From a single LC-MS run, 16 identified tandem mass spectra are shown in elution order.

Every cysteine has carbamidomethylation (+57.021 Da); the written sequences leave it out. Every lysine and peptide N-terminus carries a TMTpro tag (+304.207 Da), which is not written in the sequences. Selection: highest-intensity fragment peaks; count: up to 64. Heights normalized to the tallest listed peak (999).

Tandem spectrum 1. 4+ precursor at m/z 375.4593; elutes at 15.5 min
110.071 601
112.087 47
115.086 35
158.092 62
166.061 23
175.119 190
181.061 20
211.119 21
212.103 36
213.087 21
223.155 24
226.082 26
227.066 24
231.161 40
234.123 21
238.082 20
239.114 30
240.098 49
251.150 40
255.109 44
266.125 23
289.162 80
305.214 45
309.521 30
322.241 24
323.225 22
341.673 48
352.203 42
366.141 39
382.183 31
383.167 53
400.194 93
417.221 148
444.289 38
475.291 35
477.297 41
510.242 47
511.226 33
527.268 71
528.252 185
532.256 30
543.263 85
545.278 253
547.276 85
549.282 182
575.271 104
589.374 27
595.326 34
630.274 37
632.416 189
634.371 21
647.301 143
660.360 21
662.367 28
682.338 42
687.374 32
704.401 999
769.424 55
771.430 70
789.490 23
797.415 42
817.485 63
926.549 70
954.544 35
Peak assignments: 175.119 -> y1; 289.162 -> y2; 417.221 -> y3; 545.278 -> y4; 682.338 -> y5; 341.673 -> y5^2+; 231.161 -> b1^2+; 589.374 -> b2; 704.401 -> b3; 817.485 -> b4; 954.544 -> b5; 158.092 -> y1-NH3; 400.194 -> y3-NH3; 527.268 -> y4-H2O; 528.252 -> y4-NH3; 687.374 -> b3-NH3; 789.490 -> a4; 926.549 -> a5; 223.155 -> int. LH-CO; 251.150 -> int. LH; 266.125 -> int. HQ; 110.071 -> imm. H; 112.087 -> imm. R-NH3; 305.214 -> intact tag
Leading candidate: RQDLHQQNR
How sure: 0.99
Modified residues: only the fixed ones
Elemental formula: C55[13C]7H104N22[15N]2O19
Cleavages seen: 8 of 8
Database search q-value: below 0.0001
Neutral mass: 1497.808 Da

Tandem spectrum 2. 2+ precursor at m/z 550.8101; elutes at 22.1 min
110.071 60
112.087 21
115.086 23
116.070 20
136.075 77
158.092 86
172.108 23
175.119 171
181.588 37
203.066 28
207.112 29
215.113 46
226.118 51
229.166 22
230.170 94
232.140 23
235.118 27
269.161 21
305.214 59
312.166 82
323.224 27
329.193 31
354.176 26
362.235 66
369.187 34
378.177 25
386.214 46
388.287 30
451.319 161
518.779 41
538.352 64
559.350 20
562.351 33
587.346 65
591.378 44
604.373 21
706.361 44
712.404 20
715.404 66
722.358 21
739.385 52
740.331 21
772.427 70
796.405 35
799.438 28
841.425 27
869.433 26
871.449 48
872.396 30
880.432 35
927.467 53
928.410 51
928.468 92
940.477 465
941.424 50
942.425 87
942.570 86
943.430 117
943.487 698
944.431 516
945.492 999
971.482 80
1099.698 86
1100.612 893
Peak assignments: 175.119 -> y1; 232.140 -> y2; 329.193 -> y3; 386.214 -> y4; 739.385 -> y7; 362.235 -> b1; 587.346 -> b3; 715.404 -> b4; 772.427 -> b5; 158.092 -> y1-NH3; 215.113 -> y2-NH3; 312.166 -> y3-NH3; 369.187 -> y4-NH3; 722.358 -> y7-NH3; 559.350 -> a3; 1100.612 -> prec; 112.087 -> imm. R-NH3; 305.214 -> intact tag
Leading candidate: GPQQGPGR
How sure: 0.90
Modified residues: only the fixed ones
Elemental formula: C40[13C]7H78N14[15N]2O14
Cleavages seen: 6 of 7
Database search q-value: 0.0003
Protein: Calpain-15 (Capn15, Q9JLG8)
Neutral mass: 1099.606 Da

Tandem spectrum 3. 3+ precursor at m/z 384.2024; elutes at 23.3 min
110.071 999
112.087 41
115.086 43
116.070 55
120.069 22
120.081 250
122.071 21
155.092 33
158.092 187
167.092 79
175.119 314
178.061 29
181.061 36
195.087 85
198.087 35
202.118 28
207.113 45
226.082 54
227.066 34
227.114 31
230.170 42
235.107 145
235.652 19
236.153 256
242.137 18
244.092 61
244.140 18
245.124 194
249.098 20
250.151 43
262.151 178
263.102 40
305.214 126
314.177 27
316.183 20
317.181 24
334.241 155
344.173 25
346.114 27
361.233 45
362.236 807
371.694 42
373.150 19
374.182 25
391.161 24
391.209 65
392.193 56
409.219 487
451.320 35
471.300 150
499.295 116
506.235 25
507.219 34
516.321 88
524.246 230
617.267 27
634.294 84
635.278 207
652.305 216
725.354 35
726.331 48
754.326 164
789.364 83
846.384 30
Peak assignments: 175.119 -> y1; 262.151 -> y2; 409.219 -> y3; 524.246 -> y4; 652.305 -> y5; 789.364 -> y6; 362.236 -> b1; 499.295 -> b2; 250.151 -> b2^2+; 314.177 -> b3^2+; 371.694 -> b4^2+; 158.092 -> y1-NH3; 244.140 -> y2-H2O; 245.124 -> y2-NH3; 391.209 -> y3-H2O; 392.193 -> y3-NH3; 506.235 -> y4-H2O; 507.219 -> y4-NH3; 634.294 -> y5-H2O; 635.278 -> y5-NH3; 725.354 -> b4-NH3; 334.241 -> a1; 471.300 -> a2; 207.113 -> int. FS-CO; 235.107 -> int. FS; 244.092 -> int. QD; 263.102 -> int. DF; 391.161 -> int. QDF; 110.071 -> imm. H; 112.087 -> imm. R-NH3; 120.081 -> imm. F; 305.214 -> intact tag
Leading candidate: GHQDFSR
How sure: 0.99
Modified residues: only the fixed ones
Elemental formula: C43[13C]7H76N14[15N]2O15
Cleavages seen: 6 of 6
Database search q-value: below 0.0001
Protein: Cytoskeleton-associated protein 4 (Ckap4, Q8BMK4)
Neutral mass: 1149.585 Da

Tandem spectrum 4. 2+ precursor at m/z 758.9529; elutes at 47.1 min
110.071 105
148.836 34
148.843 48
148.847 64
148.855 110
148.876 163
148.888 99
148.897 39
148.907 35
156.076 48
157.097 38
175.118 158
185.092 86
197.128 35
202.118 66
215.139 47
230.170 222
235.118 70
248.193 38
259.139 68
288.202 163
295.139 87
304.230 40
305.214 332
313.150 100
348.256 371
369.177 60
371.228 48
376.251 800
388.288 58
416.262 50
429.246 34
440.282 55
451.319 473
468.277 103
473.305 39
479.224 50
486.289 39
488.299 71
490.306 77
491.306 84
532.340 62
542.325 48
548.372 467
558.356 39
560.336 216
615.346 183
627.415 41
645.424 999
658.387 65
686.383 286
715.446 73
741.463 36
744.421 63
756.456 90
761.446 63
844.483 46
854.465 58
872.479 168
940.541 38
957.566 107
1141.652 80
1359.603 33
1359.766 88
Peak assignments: 451.319 -> y1; 548.372 -> y2; 645.424 -> y3; 957.566 -> y6; 1141.652 -> y8; 376.251 -> b1; 473.305 -> b2; 560.336 -> b3; 744.421 -> b5; 872.479 -> b6; 627.415 -> y3-H2O; 756.456 -> y4-NH3; 940.541 -> y6-NH3; 542.325 -> b3-H2O; 854.465 -> b6-H2O; 348.256 -> a1; 532.340 -> a3; 844.483 -> a6; 157.097 -> int. PS-CO; 185.092 -> int. PS; 295.139 -> int. PSQ-H2O; 313.150 -> int. PSQ; 369.177 -> int. PSPS; 305.214 -> intact tag
Leading candidate: APSPSQPPK
How sure: 0.99
Modified residues: only the fixed ones
Elemental formula: C56[13C]14H115N13[15N]4O19
Cleavages seen: 7 of 8
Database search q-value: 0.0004
Protein: Sister chromatid cohesion protein PDS5 homolog B (Pds5b, Q4VA53)
Neutral mass: 1515.891 Da

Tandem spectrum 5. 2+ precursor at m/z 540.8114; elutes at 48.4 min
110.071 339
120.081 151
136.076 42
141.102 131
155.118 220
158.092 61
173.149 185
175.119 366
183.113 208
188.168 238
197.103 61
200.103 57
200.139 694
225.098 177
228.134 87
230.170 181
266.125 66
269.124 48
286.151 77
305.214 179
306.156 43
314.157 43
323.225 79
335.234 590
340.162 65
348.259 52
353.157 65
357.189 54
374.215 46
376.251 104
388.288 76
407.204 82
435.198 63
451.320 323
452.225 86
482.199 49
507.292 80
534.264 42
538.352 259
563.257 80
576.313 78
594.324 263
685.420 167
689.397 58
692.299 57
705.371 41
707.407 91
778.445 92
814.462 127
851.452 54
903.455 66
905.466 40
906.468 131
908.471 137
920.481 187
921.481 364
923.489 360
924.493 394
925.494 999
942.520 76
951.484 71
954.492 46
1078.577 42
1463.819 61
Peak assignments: 175.119 -> y1; 374.215 -> y3; 705.371 -> y6; 376.251 -> b1; 507.292 -> b2; 594.324 -> b3; 707.407 -> b4; 778.445 -> b5; 158.092 -> y1-NH3; 286.151 -> y2-NH3; 357.189 -> y3-NH3; 576.313 -> b3-H2O; 689.397 -> b4-H2O; 348.259 -> a1; 305.214 -> intact tag
Leading candidate: AMSIAQR
How sure: 0.85
Next best: AMSLAQR, 0.05
Modified residues: only the fixed ones
Elemental formula: C39[13C]7H82N12[15N]2O13S
Cleavages seen: 6 of 6
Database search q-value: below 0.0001
Neutral mass: 1079.608 Da

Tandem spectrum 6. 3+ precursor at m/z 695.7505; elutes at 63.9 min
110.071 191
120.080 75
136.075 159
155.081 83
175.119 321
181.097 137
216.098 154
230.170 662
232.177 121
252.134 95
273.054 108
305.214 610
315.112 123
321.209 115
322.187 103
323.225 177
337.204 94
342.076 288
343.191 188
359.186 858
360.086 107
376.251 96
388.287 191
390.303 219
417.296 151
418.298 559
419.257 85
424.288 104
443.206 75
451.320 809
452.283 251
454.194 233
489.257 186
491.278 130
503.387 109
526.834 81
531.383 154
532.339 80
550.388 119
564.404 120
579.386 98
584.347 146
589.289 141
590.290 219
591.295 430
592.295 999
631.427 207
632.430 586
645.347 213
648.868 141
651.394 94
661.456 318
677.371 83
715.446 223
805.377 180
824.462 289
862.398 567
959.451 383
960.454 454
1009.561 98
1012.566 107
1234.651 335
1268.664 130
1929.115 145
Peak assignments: 451.320 -> y1; 564.404 -> y2; 661.456 -> y3; 526.834 -> b4^2+; 584.347 -> b5^2+; 648.868 -> b6^2+; 305.214 -> intact tag
Leading candidate: KLSDDEQPLK
How sure: 0.85
Modified residues: only the fixed ones
Elemental formula: C74[13C]21H160N16[15N]6O28
Cleavages seen: 6 of 9
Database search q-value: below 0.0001
Protein: Ras association domain-containing protein 1 (Rassf1, Q99MK9)
Neutral mass: 2084.230 Da

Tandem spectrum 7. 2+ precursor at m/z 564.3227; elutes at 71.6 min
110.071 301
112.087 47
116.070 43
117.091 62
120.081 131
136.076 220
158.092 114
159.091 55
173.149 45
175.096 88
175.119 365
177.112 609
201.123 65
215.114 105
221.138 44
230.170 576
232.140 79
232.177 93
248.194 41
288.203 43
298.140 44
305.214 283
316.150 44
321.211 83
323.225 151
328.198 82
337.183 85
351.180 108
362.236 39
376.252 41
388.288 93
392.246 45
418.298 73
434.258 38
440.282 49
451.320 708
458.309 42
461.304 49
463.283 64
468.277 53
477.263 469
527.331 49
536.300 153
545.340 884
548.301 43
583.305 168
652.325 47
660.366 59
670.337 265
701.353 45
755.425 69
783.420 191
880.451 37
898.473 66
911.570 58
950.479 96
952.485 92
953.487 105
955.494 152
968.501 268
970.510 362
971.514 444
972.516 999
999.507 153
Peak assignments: 175.119 -> y1; 232.140 -> y2; 458.309 -> y4; 545.340 -> y5; 660.366 -> y6; 468.277 -> b1; 583.305 -> b2; 670.337 -> b3; 783.420 -> b4; 158.092 -> y1-NH3; 215.114 -> y2-NH3; 328.198 -> y3-NH3; 527.331 -> y5-H2O; 652.325 -> b3-H2O; 440.282 -> a1; 755.425 -> a4; 298.140 -> int. DSL-H2O; 316.150 -> int. DSL; 112.087 -> imm. R-NH3; 136.076 -> imm. Y; 305.214 -> intact tag
Leading candidate: YDSLLGR
How sure: 0.99
Modified residues: only the fixed ones
Elemental formula: C44[13C]7H83N11[15N]2O15
Cleavages seen: 6 of 6
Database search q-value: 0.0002
Protein: Protein phosphatase 1 regulatory subunit 12A (Ppp1r12a, Q9DBR7)
Neutral mass: 1126.631 Da

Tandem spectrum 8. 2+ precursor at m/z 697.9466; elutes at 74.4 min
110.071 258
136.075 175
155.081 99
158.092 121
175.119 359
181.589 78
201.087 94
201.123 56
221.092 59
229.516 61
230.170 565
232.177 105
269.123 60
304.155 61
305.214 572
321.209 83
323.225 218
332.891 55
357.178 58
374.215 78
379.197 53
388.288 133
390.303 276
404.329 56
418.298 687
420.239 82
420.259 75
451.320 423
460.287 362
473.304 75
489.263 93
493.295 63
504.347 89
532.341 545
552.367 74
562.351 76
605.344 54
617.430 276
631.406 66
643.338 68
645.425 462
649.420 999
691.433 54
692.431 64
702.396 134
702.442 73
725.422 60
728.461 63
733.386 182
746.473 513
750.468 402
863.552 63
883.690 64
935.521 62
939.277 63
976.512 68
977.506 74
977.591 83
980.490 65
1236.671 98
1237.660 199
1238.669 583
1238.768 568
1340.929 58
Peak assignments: 451.320 -> y1; 552.367 -> y2; 649.420 -> y3; 750.468 -> y4; 863.552 -> y5; 977.591 -> y6; 418.298 -> b1; 532.341 -> b2; 645.425 -> b3; 746.473 -> b4; 631.406 -> y3-H2O; 728.461 -> b4-H2O; 390.303 -> a1; 504.347 -> a2; 617.430 -> a3; 305.214 -> intact tag
Leading candidate: LNITPTK
How sure: 0.99
Modified residues: only the fixed ones
Elemental formula: C51[13C]14H113N11[15N]4O17
Cleavages seen: 6 of 6
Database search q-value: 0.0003
Protein: Transcription elongation factor SPT6 (Supt6h, Q62383)
Neutral mass: 1393.879 Da

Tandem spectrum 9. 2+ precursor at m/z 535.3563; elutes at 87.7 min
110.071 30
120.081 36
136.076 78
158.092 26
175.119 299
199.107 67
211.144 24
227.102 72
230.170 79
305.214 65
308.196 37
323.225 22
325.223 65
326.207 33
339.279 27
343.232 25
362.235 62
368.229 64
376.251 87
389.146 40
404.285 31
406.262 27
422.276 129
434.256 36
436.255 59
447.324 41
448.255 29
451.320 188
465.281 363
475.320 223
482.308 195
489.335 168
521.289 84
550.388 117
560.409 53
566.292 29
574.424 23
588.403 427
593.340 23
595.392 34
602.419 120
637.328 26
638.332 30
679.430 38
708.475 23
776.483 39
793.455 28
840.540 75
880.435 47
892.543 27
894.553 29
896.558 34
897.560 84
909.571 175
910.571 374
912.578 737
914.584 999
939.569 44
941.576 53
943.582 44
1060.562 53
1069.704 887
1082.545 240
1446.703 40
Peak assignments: 175.119 -> y1; 482.308 -> y4; 595.392 -> y5; 708.475 -> y6; 362.235 -> b1; 475.320 -> b2; 588.403 -> b3; 158.092 -> y1-NH3; 368.229 -> y3-NH3; 465.281 -> y4-NH3; 447.324 -> a2; 560.409 -> a3; 1069.704 -> prec; 308.196 -> int. LPP; 305.214 -> intact tag
Leading candidate: GLLPPLR
How sure: 0.90
Modified residues: only the fixed ones
Elemental formula: C44[13C]7H89N11[15N]2O11
Cleavages seen: 4 of 6
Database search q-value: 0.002
Protein: RNA-binding protein 42 (Rbm42, Q91V81)
Neutral mass: 1068.698 Da

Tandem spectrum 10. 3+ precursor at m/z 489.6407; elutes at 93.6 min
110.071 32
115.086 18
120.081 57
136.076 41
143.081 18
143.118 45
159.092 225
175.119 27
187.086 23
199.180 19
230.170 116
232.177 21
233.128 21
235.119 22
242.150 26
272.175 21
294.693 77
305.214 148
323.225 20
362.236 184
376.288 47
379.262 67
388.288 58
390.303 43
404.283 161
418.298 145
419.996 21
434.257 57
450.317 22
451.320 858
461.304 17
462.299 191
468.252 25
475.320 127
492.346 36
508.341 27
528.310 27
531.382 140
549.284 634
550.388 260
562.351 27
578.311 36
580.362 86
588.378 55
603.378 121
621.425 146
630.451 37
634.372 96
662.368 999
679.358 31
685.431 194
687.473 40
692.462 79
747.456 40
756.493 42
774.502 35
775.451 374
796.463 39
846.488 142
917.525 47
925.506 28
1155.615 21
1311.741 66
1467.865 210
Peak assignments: 451.320 -> y1; 550.388 -> y2; 621.425 -> y3; 692.462 -> y4; 434.257 -> b1; 549.284 -> b2; 662.368 -> b3; 775.451 -> b4; 846.488 -> b5; 917.525 -> b6; 634.372 -> a3; 747.456 -> a4; 115.086 -> int. AA-CO; 143.081 -> int. AA; 242.150 -> int. AAV; 305.214 -> intact tag
Leading candidate: EDLLAAVK
How sure: 0.99
Modified residues: only the fixed ones
Elemental formula: C54[13C]14H117N11[15N]4O19
Cleavages seen: 7 of 7
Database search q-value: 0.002
Protein: Collagen alpha-1(XII) chain (Col12a1, Q60847)
Neutral mass: 1465.900 Da

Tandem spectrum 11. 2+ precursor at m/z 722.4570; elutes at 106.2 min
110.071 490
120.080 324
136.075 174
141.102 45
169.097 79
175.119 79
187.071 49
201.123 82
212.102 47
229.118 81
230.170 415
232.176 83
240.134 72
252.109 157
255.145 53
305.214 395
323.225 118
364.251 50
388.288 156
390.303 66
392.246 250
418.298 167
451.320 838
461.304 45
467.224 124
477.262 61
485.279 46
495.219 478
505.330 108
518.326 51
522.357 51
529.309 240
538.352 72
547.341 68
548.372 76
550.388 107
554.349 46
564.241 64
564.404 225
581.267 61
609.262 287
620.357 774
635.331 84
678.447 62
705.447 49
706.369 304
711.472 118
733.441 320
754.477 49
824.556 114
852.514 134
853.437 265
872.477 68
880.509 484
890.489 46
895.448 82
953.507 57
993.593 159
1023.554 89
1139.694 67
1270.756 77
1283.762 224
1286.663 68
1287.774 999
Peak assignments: 451.320 -> y1; 564.404 -> y2; 711.472 -> y3; 824.556 -> y4; 392.246 -> b1; 505.330 -> b2; 620.357 -> b3; 733.441 -> b4; 880.509 -> b5; 993.593 -> b6; 518.326 -> y6-NH3^2+; 364.251 -> a1; 705.447 -> a4; 852.514 -> a5; 120.080 -> imm. F; 305.214 -> intact tag
Leading candidate: SLDLFIK
How sure: 0.99
Modified residues: only the fixed ones
Elemental formula: C56[13C]14H116N10[15N]4O17
Cleavages seen: 6 of 6
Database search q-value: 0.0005
Protein: HEAT repeat-containing protein 1 (Heatr1, G3X9B1)
Neutral mass: 1442.899 Da

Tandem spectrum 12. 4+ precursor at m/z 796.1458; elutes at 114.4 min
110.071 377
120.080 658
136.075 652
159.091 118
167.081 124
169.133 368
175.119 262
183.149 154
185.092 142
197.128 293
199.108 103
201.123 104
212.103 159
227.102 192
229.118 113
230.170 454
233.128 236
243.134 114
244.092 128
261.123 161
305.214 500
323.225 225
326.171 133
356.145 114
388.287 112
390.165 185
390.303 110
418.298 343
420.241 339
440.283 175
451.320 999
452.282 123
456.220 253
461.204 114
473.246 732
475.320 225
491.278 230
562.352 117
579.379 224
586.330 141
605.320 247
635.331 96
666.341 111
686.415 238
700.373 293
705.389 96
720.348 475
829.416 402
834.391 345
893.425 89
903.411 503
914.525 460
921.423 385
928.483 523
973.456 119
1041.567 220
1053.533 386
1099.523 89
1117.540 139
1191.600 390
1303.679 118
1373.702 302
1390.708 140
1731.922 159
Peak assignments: 175.119 -> y1; 473.246 -> y5; 586.330 -> y6; 700.373 -> y7; 829.416 -> y8; 928.483 -> y9; 1041.567 -> y10; 420.241 -> b1; 491.278 -> b2; 605.320 -> b3; 720.348 -> b4; 834.391 -> b5; 921.423 -> b6; 1117.540 -> b8; 456.220 -> y5-NH3; 903.411 -> b6-H2O; 1099.523 -> b8-H2O; 893.425 -> a6; 167.081 -> int. SP-H2O; 169.133 -> int. PV-CO; 185.092 -> int. SP; 197.128 -> int. PV; 201.123 -> int. VE-CO; 212.103 -> int. PGG; 229.118 -> int. VE; 233.128 -> int. PY-CO; 243.134 -> int. LE; 244.092 -> int. EN; 261.123 -> int. PY; 390.165 -> int. PYE; 461.204 -> int. PYEA; 120.080 -> imm. F; 136.075 -> imm. Y; 305.214 -> intact tag
Leading candidate: DANDNSPVLESSPYEAFIVENLPGGSR
How sure: 0.99
Modified residues: only the fixed ones
Elemental formula: C132[13C]7H214N34[15N]2O49
Cleavages seen: 14 of 26
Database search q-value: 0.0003
Protein: FAT atypical cadherin 1 (Fat1, A0A1L1SQU7)
Neutral mass: 3180.554 Da

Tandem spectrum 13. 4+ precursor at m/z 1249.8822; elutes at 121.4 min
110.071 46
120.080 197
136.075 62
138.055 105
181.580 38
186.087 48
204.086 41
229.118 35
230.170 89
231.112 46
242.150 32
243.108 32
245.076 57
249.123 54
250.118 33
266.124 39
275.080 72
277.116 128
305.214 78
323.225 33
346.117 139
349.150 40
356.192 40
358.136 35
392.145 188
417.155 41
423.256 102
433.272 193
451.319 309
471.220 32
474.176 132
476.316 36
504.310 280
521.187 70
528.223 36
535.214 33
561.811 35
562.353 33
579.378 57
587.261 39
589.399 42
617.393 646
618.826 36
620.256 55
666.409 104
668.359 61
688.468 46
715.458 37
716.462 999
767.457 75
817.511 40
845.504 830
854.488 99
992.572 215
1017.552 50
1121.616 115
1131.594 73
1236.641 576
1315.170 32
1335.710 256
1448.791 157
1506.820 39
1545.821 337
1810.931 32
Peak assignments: 451.319 -> y1; 579.378 -> y2; 666.409 -> y3; 767.457 -> y4; 854.488 -> y5; 1017.552 -> y6; 1131.594 -> y7; 1545.821 -> y11; 1810.931 -> y14; 433.272 -> b1; 504.310 -> b2; 617.393 -> b3; 716.462 -> b4; 845.504 -> b5; 992.572 -> b6; 1121.616 -> b7; 1236.641 -> b8; 1335.710 -> b9; 1448.791 -> b10; 562.353 -> y2-NH3; 476.316 -> a2; 589.399 -> a3; 688.468 -> a4; 817.511 -> a5; 186.087 -> int. NA; 229.118 -> int. VE; 242.150 -> int. QI; 243.108 -> int. NQ; 245.076 -> int. ED; 249.123 -> int. EF-CO; 266.124 -> int. AGH; 275.080 -> int. CN; 277.116 -> int. EF; 346.117 -> int. ACN; 349.150 -> int. NYA; 356.192 -> int. NQI; 358.136 -> int. DNQ; 392.145 -> int. FED; 417.155 -> int. ACNA; 471.220 -> int. DNQI; 521.187 -> int. EFED; 110.071 -> imm. H; 120.080 -> imm. F; 136.075 -> imm. Y; 305.214 -> intact tag
Leading candidate: QALVEFEDVLGACNAVNYAADNQIYIAGHPAFVNYSTSQK
How sure: 0.90
Modified residues: only the fixed ones
Elemental formula: C211[13C]14H341N53[15N]4O69S
Cleavages seen: 19 of 39
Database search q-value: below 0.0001
Protein: Heterogeneous nuclear ribonucleoprotein L (Hnrnpl, Q8R081)
Neutral mass: 4995.500 Da

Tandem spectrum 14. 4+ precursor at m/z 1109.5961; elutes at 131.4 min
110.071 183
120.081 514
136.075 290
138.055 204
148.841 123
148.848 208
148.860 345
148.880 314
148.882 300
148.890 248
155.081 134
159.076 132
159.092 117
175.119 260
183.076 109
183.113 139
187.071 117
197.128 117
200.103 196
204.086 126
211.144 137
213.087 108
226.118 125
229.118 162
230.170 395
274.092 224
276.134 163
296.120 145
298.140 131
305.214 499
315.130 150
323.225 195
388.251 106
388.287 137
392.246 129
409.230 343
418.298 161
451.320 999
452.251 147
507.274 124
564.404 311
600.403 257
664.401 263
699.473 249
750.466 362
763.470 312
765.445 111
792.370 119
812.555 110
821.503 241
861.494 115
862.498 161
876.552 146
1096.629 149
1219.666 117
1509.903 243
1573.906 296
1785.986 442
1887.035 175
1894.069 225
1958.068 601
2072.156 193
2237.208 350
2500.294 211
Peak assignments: 451.320 -> y1; 564.404 -> y2; 750.466 -> y4; 821.503 -> y5; 1096.629 -> y7; 452.251 -> b1; 664.401 -> b3; 763.470 -> b4; 876.552 -> b5; 1573.906 -> b11; 1785.986 -> b13; 1887.035 -> b14; 1958.068 -> b15; 2500.294 -> b20; 600.403 -> b3-CH4SO; 699.473 -> b4-CH4SO; 812.555 -> b5-CH4SO; 1509.903 -> b11-CH4SO; 1894.069 -> b15-CH4SO; 2237.208 -> b18-CH4SO; 315.130 -> int. DAQ; 120.081 -> imm. F; 305.214 -> intact tag
Leading candidate: M[Oxidation]LVVLLQANRDPDTAIDDAQVELDAQALFQAGELK
How sure: 0.90
Modified residues: oxidation on M1
Elemental formula: C182[13C]14H322N46[15N]4O63S
Cleavages seen: 14 of 34
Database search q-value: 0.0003
Protein: Annexin A5 (Anxa5, P48036)
Neutral mass: 4434.355 Da

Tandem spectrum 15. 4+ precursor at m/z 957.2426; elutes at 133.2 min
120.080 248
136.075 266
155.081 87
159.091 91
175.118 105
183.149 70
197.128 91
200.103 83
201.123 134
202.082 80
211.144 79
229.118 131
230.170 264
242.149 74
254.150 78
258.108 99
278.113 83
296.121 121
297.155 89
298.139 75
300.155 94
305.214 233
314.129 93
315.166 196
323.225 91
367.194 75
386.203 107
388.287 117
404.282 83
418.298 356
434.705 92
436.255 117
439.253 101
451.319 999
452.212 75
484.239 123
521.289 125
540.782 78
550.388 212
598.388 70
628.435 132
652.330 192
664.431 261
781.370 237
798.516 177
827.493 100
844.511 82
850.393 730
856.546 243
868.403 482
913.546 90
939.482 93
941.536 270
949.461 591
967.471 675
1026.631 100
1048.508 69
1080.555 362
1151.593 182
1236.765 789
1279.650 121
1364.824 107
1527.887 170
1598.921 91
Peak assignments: 451.319 -> y1; 550.388 -> y2; 664.431 -> y3; 827.493 -> y4; 941.536 -> y5; 521.289 -> b2; 652.330 -> b3; 781.370 -> b4; 868.403 -> b5; 967.471 -> b6; 1080.555 -> b7; 1151.593 -> b8; 1279.650 -> b9; 850.393 -> b5-H2O; 949.461 -> b6-H2O; 939.482 -> a6; 200.103 -> int. AQ; 201.123 -> int. LD-CO; 229.118 -> int. LD; 242.149 -> int. QL; 258.108 -> int. QE; 278.113 -> int. NY; 300.155 -> int. LAD; 120.080 -> imm. F; 136.075 -> imm. Y; 305.214 -> intact tag
Leading candidate: SEMESVLAQLDNYGQQELADLFVNYNVK
How sure: 0.90
Modified residues: only the fixed ones
Elemental formula: C157[13C]14H267N37[15N]4O55S
Cleavages seen: 13 of 27
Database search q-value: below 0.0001
Protein: Glycine--tRNA ligase (Gars1, Q9CZD3)
Neutral mass: 3824.941 Da

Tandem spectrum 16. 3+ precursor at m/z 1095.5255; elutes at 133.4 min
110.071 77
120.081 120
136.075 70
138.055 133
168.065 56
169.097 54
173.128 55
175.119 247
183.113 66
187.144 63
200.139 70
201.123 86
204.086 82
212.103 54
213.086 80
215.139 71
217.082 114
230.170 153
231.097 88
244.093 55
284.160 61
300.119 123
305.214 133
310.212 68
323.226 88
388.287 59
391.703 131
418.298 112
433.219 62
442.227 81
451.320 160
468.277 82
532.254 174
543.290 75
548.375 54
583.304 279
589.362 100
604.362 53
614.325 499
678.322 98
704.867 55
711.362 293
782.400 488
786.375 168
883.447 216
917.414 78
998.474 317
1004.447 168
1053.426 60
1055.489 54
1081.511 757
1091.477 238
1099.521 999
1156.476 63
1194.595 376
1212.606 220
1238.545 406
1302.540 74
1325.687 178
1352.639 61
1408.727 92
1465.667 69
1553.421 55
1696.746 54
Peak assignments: 175.119 -> y1; 678.322 -> y6; 1302.540 -> y12; 468.277 -> b1; 583.304 -> b2; 711.362 -> b3; 782.400 -> b4; 883.447 -> b5; 998.474 -> b6; 1099.521 -> b7; 1212.606 -> b8; 1325.687 -> b9; 532.254 -> y4-H2O; 543.290 -> y5-CH4SO; 614.325 -> y6-CH4SO; 786.375 -> y8-CH4SO; 917.414 -> y9-CH4SO; 1004.447 -> y10-CH4SO; 1091.477 -> y11-CH4SO; 1238.545 -> y12-CH4SO; 1465.667 -> y14-CH4SO; 1081.511 -> b7-H2O; 1194.595 -> b8-H2O; 1408.727 -> b10-H2O; 173.128 -> int. TV-CO; 183.113 -> int. TV-H2O; 187.144 -> int. TI-CO; 201.123 -> int. TV; 213.086 -> int. TE-H2O; 215.139 -> int. TI; 217.082 -> int. TD; 231.097 -> int. TE; 244.093 -> int. DQ; 120.081 -> imm. F; 136.075 -> imm. Y; 305.214 -> intact tag
Leading candidate: YDQATDTILTVTENIFSSMGDAGEM[Oxidation]VR
How sure: 0.85
Modified residues: oxidation on M25
Elemental formula: C133[13C]7H223N33[15N]2O51S2
Cleavages seen: 12 of 26
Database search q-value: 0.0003
Protein: Talin-1 (Tln1, P26039)
Neutral mass: 3283.555 Da

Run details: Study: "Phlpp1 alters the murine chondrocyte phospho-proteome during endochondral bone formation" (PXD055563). The analysed material came from Mus musculus. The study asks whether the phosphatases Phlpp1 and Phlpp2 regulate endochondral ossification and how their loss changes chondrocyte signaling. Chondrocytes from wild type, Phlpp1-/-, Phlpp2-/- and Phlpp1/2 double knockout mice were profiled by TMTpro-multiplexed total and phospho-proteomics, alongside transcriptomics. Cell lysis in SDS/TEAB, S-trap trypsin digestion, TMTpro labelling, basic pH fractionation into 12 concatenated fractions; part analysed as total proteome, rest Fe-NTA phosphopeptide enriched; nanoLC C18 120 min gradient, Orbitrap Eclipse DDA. Sample conditions: material: chondrocytes; extract: total protein (unenriched); fraction: 06. Proteolytic enzyme: trypsin.